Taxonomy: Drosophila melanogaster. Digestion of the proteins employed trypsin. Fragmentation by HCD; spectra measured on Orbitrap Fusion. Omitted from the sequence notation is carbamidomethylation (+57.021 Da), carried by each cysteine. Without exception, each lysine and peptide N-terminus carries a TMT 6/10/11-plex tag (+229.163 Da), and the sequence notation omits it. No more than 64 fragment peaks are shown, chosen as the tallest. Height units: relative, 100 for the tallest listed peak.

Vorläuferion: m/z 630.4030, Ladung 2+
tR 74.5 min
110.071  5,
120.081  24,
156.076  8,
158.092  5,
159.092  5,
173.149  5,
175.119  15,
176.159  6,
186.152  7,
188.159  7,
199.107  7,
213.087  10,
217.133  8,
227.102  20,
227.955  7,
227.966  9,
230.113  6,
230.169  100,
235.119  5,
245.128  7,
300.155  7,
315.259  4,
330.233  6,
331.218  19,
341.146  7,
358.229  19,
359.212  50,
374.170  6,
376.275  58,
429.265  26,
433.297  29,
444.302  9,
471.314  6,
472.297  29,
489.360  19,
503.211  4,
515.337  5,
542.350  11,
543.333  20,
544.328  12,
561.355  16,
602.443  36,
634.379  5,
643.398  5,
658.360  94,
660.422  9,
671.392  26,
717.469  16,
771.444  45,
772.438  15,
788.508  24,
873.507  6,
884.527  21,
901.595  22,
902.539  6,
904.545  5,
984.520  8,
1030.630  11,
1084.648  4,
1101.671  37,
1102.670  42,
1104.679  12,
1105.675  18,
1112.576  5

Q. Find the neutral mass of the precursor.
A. Multiplying (m/z − 1.00728) by 2 gives a neutral mass of 1258.791 Da.

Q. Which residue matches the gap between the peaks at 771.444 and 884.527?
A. The spacing of 113.083 matches leucine or isoleucine (L/I), whose residue mass is 113.084.

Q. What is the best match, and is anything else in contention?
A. ELADLIK
Confidence: confident, 99%
Alternative assignments: none

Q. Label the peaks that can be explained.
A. [(376.275, "y1"), (489.360, "y2"), (602.443, "y3"), (717.469, "y4"), (788.508, "y5"), (901.595, "y6"), (359.212, "b1"), (472.297, "b2"), (543.333, "b3"), (658.360, "b4"), (771.444, "b5"), (884.527, "b6"), (331.218, "a1"), (444.302, "a2"), (515.337, "a3"), (300.155, "LAD internal"), (230.169, "tag ion")]

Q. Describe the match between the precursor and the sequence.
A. The expected m/z is 630.4024, making the error +1.0 ppm.

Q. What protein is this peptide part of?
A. 26S proteasome non-ATPase regulatory subunit 11 (Rpn6, Q7KLV9), residues 65 to 71; number of other genes with the same peptide: 1.

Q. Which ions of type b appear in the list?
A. b1, b2, b3, b4, b5 and b6.

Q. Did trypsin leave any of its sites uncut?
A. None were missed.